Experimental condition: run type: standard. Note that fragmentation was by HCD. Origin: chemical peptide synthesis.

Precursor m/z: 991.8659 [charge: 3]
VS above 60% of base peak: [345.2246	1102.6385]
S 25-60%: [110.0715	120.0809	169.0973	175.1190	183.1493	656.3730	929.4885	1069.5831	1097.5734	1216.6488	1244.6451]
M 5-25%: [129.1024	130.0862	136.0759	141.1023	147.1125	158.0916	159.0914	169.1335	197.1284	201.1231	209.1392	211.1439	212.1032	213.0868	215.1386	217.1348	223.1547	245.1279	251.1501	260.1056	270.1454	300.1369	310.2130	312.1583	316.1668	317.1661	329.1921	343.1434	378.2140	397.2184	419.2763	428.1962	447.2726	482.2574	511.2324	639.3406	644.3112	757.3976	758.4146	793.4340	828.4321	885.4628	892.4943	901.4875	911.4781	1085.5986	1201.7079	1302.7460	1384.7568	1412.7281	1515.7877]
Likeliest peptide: TARWELATPAFPAMQTVPIVHPVDGLR
Est. probability: 99%
Mods: none; Monoisotopic mass: 2972.5695 Da; Matched intensity: 81%; Bonds covered: 16 of 26
Interpreted peaks: 110.0715 immonium H, 120.0809 immonium F, 141.1023 internal-PA-CO, 158.0916 y1-NH3, 159.0914 immonium W, 169.0973 internal-PA, 169.1335 internal-VP-CO, 175.1190 y1, 183.1493 internal-PI-CO, 197.1284 internal-VP, 201.1231 internal-TV, 211.1439 internal-PI, 217.1348 internal-FP-CO, 245.1279 internal-FP, 260.1056 internal-MQ, 270.1454 internal-ATP, 300.1369 internal-PAM, 310.2130 internal-VPI, 316.1668 internal-PAF, 329.1921 b3, 345.2246 y3, 397.2184 y7++, 428.1962 internal-PAMQ, 447.2726 internal-PIVH, 482.2574 internal-PVDGL, 639.3406 y6-NH3, 644.3112 b5, 656.3730 y6, 757.3976 b6, 793.4340 y7, 828.4321 b7, 892.4943 y8, 901.4875 a8, 911.4781 b8-H2O, 929.4885 b8, 1069.5831 a10, 1085.5986 y10-NH3, 1097.5734 b10, 1102.6385 y10, 1201.7079 y11, 1216.6488 a11, 1244.6451 b11, 1302.7460 y12, 1412.7281 b13